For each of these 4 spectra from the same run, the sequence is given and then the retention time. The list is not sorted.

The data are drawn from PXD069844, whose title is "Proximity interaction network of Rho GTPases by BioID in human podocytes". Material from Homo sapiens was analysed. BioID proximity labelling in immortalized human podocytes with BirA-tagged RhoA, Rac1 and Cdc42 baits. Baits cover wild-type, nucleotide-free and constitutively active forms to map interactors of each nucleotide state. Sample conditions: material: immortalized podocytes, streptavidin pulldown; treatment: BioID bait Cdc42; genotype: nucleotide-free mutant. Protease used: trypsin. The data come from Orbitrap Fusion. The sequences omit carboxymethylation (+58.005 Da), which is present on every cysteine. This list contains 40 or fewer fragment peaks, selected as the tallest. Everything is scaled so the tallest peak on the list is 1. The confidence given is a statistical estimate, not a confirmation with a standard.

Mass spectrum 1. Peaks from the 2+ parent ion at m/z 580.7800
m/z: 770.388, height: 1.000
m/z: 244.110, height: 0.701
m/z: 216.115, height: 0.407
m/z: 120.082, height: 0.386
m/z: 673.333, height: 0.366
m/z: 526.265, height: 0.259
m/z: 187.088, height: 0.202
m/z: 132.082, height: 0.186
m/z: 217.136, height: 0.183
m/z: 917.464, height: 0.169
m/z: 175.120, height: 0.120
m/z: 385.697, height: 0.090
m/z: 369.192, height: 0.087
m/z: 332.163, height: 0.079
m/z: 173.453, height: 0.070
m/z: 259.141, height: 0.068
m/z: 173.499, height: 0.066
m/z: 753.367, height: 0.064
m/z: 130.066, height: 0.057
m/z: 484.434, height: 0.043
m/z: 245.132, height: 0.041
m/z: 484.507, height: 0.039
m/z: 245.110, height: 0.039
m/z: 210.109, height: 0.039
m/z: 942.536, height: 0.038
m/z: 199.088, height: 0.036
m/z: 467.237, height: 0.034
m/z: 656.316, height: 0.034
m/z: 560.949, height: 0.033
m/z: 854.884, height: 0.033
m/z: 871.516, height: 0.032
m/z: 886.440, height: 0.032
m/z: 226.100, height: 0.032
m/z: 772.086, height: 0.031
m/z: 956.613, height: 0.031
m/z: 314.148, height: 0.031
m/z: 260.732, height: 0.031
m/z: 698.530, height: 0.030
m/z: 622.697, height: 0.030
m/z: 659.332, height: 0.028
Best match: GWFPFSYTR
Match probability: 99%
Peak labels: 120.082 F immonium, 175.120 y1, 216.115 a2, 217.136 internal-FP-CO, 226.100 b2-H2O, 244.110 b2, 245.132 internal-FP, 259.141 y2-NH3, 332.163 internal-PFS, 385.697 y6++, 526.265 y4, 673.333 y5, 753.367 y6-NH3, 770.388 y6, 917.464 y7
tR = 136.7 min

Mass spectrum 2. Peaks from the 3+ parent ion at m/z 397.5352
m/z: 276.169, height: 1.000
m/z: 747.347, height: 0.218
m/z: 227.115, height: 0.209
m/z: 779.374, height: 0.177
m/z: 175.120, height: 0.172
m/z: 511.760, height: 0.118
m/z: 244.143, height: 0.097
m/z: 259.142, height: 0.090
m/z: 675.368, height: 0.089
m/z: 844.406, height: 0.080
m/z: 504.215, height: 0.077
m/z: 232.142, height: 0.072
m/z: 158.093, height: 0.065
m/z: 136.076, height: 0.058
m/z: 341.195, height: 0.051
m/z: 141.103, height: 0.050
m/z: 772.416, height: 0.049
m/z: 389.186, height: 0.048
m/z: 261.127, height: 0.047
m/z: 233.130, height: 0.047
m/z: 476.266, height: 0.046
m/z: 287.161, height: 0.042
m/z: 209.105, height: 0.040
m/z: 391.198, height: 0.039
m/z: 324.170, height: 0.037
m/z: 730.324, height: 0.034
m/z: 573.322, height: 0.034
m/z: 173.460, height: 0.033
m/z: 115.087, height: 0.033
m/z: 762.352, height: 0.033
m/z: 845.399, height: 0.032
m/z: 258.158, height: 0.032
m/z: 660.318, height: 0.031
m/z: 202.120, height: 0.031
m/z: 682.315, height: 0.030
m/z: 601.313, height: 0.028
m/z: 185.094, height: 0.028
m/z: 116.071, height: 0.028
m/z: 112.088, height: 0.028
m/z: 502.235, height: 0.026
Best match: APSRPYQDTR
Match probability: 99%
Peak labels: 112.088 R-NH3 immonium, 136.076 Y immonium, 141.103 a2, 158.093 y1-NH3, 175.120 y1, 185.094 internal-PS, 233.130 internal-PY-CO, 244.143 internal-SR, 258.158 y2-H2O, 259.142 y2-NH3, 261.127 internal-PY, 276.169 y2, 341.195 internal-PSR, 389.186 internal-PYQ, 391.198 y3, 502.235 y4-NH3, 504.215 internal-PYQD, 511.760 y8++, 601.313 internal-PSRPY, 682.315 y5, 762.352 y6-NH3, 779.374 y6
tR = 38.7 min

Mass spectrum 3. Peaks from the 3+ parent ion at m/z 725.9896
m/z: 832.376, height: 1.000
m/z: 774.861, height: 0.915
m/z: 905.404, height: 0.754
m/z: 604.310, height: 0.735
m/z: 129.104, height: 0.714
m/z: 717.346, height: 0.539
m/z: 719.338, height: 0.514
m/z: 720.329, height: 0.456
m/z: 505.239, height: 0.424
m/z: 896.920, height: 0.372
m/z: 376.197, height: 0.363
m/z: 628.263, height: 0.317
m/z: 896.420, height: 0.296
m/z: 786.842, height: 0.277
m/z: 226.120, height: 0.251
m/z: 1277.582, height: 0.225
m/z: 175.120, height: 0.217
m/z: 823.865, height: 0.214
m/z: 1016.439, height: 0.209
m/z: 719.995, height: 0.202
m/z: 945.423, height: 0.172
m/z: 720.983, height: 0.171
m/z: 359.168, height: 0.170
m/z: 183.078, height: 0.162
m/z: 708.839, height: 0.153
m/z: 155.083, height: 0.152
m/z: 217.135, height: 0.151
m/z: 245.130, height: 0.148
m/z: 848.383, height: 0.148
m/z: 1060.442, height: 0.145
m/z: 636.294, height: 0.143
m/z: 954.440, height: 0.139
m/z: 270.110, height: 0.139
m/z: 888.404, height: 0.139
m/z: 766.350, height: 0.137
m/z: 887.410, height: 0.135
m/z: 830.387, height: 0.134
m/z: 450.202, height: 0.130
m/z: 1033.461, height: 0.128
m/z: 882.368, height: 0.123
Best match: [Gln->pyro-Glu]-QASDKDDRPFQGEDVENSR
Match probability: 99%
Peak labels: 155.083 a2, 175.120 y1, 183.078 b2, 245.130 y2-NH3, 270.110 b3, 359.168 y3-NH3, 376.197 y3, 450.202 b8++, 505.239 y4, 604.310 y5, 628.263 b6, 636.294 b11++, 708.839 y12-NH3++, 717.346 y12++, 719.338 y6, 719.995 parent-H2O+++, 720.329 parent-H2O+++ iso1, 766.350 y13-NH3++, 774.861 y13++, 786.842 b14++, 823.865 y14-NH3++, 832.376 y14++, 848.383 y7, 882.368 b8-NH3, 887.410 y15-H2O++, 896.420 y15++, 896.920 y15++ iso1, 905.404 y8, 945.423 y16-NH3++, 1016.439 y9-NH3, 1033.461 y9, 1277.582 y11
tR = 73.5 min

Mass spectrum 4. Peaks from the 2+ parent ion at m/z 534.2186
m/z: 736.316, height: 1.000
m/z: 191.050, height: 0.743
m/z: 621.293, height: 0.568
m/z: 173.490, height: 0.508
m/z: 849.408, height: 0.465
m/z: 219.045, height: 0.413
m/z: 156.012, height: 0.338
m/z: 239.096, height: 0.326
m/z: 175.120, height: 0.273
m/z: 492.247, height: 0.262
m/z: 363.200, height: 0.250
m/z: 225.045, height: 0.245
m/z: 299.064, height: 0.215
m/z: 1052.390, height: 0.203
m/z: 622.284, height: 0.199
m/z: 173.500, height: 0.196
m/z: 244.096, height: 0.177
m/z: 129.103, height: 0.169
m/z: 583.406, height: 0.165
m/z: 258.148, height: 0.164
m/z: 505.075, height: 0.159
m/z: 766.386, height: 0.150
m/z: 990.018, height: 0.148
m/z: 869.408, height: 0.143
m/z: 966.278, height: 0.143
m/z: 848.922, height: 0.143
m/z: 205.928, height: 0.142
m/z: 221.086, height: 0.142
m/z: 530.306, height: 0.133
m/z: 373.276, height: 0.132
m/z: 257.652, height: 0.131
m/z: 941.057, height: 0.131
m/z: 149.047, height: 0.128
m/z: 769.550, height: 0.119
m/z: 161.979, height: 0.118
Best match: GCLDEETSR
Match probability: 99%
Peak labels: 175.120 y1, 191.050 a2, 219.045 b2, 363.200 y3, 492.247 y4, 621.293 y5, 736.316 y6, 849.408 y7
tR = 60.0 min